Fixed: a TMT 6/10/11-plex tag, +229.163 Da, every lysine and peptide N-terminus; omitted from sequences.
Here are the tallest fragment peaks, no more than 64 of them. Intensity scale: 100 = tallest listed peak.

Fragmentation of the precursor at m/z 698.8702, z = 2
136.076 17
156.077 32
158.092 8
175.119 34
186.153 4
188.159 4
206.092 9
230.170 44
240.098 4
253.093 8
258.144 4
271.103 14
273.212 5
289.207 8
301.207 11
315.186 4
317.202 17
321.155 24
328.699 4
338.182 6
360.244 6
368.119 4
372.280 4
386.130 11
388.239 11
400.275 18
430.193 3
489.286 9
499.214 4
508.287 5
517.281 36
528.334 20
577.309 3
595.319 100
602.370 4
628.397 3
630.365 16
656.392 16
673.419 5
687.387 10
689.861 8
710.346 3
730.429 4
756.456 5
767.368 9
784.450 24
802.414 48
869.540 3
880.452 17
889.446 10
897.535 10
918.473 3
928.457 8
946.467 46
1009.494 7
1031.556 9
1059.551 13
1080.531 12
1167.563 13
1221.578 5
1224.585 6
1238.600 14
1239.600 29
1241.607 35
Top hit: SAELGDSGIYR - 99%
Chemical formula: C57[13C]4H98N15[15N]O21 | Mass error: +4.4 ppm | Share of listed intensity explained: 62% | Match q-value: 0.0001 | Neutral mass: 1395.726 Da | Order taken from the database: none
Interpreted peaks: 595.319 is y5, 802.414 is b6, 946.467 is b8, 230.170 is whole tag, 517.281 is b3, 175.119 is y1, 321.155 is y2-NH3, 317.202 is b1, 136.076 is immonium Y, 880.452 is y8, 630.365 is b4, 1059.551 is b9, 1080.531 is y10, 388.239 is b2, 889.446 is b7, 687.387 is b5, 767.368 is y7, 1031.556 is a9, 489.286 is a3, 928.457 is b8-H2O, 289.207 is a1, 689.861 is precursor-H2O(2+), 158.092 is y1-NH3, 1009.494 is y9, 360.244 is a2, 338.182 is y2, 508.287 is y4, 258.144 is internal-SGI, 602.370 is a4, 918.473 is a8, 577.309 is y5-H2O, 710.346 is y6

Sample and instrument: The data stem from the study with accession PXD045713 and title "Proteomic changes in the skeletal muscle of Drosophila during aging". Material from Drosophila melanogaster was analysed. Sample conditions: run type: fraction series; strain: w1118; material: thorax (skeletal muscle), male; mixed conditions: age 1 week and 8 weeks; fraction: 6. Protease: trypsin. Instrument: Orbitrap Fusion, HCD.